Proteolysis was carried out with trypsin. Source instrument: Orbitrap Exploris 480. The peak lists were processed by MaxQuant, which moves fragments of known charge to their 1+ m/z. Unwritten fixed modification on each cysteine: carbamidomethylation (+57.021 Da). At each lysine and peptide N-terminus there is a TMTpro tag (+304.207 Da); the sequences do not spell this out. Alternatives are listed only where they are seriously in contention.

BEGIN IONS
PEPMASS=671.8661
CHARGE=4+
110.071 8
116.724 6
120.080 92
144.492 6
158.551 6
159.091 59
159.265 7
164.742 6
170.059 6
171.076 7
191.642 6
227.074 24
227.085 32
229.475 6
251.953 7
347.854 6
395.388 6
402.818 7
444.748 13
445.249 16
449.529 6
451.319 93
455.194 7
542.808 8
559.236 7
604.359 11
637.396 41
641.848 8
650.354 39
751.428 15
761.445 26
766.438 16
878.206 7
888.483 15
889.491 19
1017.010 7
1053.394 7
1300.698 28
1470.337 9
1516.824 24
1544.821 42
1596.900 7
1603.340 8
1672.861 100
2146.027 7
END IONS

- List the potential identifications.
  DIAFHPVGTGPFEFVEWK
ID confidence: confident

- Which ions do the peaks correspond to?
  451.319,y1
637.396,y2
766.438,y3
604.359,b3
751.428,b4
888.483,b5
444.748,b5^2
542.808,b7^2
650.354,b10^2
1672.861,b13
110.071,H immonium
120.080,F immonium
159.091,W immonium

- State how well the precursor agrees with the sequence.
  Against the calculated m/z of 671.8647, the error is +2.1 ppm.